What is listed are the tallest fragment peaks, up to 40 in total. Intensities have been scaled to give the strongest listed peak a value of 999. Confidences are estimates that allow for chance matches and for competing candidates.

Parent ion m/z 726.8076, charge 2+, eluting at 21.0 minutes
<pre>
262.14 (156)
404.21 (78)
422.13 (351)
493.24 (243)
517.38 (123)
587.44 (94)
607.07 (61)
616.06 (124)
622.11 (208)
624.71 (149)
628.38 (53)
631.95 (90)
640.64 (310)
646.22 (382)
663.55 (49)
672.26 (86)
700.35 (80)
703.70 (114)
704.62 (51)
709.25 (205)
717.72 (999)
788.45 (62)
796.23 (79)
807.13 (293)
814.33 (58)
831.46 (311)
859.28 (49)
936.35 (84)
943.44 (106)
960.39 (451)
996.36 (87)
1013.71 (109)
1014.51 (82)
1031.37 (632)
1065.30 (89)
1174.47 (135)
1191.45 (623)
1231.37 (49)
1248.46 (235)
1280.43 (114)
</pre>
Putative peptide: TASKEEANEAC(cam)GW 0.99
PTMs: carbamidomethylation on C11 | Elemental formula: C59H89N17O24S | Calculated monoisotopic mass: 1451.5987 Da | Precursor mass error: +1.3 ppm | Peptide ends: one end was not made by the enzyme | Order not shown by the fragments: T1-A2, S3-K4, A7-N8
What each peak is: 262.14 = y2; 404.21 = y3-18; 422.13 = y3; 493.24 = y4; 517.38 = b5; 622.11 = y5; 624.71 = b12^2; 628.38 = b6-18; 631.95 = y11-18^2; 640.64 = y11^2; 646.22 = b6; 700.35 = b7-17; 717.72 = p-18^2; 807.13 = y7; 814.33 = b8-17; 831.46 = b8; 936.35 = y8; 943.44 = b9-17; 960.39 = b9; 1031.37 = b10; 1065.30 = y9; 1174.47 = b11-17; 1191.45 = b11; 1231.37 = b12-17; 1248.46 = b12; 1280.43 = y11

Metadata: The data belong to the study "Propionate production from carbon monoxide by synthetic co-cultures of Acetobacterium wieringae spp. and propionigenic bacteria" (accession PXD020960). The study's record names Acetobacterium wieringae and Anaerotignum neopropionicum DSM 3847. The peptides come from proteins digested with trypsin. Fragmentation: CID; instrument: LTQ Orbitrap. MS2 resolution: low (0.5 m/z tolerance).